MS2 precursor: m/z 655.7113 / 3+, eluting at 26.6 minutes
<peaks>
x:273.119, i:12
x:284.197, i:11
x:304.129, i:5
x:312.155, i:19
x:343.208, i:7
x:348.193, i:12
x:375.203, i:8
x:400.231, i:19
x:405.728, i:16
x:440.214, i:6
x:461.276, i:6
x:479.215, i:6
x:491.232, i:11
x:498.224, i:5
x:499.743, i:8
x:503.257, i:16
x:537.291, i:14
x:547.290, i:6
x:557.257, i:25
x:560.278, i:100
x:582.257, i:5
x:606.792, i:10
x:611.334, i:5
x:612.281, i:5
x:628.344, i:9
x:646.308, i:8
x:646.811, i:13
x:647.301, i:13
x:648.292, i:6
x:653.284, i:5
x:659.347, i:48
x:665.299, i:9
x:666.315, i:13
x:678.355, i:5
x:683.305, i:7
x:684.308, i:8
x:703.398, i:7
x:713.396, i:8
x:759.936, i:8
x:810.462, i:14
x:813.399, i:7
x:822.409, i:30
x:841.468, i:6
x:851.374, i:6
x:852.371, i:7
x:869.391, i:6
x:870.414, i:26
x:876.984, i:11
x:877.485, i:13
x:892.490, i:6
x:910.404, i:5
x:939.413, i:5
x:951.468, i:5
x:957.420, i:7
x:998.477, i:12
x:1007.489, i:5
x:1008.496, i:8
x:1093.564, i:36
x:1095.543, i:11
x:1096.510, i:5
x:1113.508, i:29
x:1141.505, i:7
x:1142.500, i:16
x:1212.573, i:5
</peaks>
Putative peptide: LVAYLIAKPGEPPAADALR
Conf.: 0.90
Elemental formula: C91H149N23O25
Calculated mass: 1964.1095 Da
Error: +1.3 ppm
Bond coverage: 8 of 18
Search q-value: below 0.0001
Source protein: Peptide synthetase (BHS09_13450, A0AAE6FYX5)
Order taken from the database: L1-V2, I6-A7, P9-E11, P13-R19
Ions assigned:
1093.564	y11
405.728	y8++
877.485	y17++ iso1
348.193	y7-H2O++
284.197	b3
876.984	y17++
713.396	y7
759.936	y15++
703.398	y14++
841.468	y16++
547.290	y11++
611.334	y12++
Further peaks fit a co-eluting peptide: NAHSATTWSGQYVGGAEAR, 3+, precursor 654.97. Ions: y5 503.257, y6 560.278, y7 659.347, y8 822.409, b8 869.391, y10 1007.489, b11 1141.505

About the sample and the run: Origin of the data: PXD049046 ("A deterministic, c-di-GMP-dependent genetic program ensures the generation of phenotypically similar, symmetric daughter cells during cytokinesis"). The sample was sourced from Myxococcus xanthus. Protease for the digest: trypsin. For these measurements the instrument was Orbitrap Exploris 480 and fragmentation was done by HCD.